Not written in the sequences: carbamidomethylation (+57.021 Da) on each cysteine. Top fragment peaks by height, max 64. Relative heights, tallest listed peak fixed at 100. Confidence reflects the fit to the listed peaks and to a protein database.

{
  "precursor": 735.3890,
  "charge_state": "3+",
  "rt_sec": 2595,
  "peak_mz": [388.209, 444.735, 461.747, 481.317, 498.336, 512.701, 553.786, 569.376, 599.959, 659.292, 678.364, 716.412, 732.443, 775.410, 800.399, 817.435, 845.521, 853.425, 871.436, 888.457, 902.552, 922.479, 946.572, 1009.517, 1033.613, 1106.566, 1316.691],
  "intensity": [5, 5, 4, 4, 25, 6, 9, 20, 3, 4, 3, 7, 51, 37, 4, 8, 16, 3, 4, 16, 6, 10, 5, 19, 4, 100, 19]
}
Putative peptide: VLQTFNNAPIPSFPDQLFR (strong, 90%)
Molecular formula: C103H154N26O28
Theoretical neutral mass: 2203.1426 Da
Intensity explained: 60%
Cleavages seen: 7 of 18
Measured neutral mass: 2203.145 Da
Peaks accounted for: y9 at 1106.57; y6 at 775.41; y11 at 1316.69; y8 at 1009.52; b8 at 888.46; y7 at 922.48; y9(2+) at 553.79; b7 at 817.44; y6(2+) at 388.21; b8-NH3 at 871.44; y7(2+) at 461.75; b7-NH3 at 800.40; y5 at 678.36

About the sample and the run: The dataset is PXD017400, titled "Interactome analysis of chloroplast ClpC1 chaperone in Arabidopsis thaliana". Derived from Arabidopsis thaliana. The proteins underwent trypsin digestion. Analysis was carried out on Q Exactive.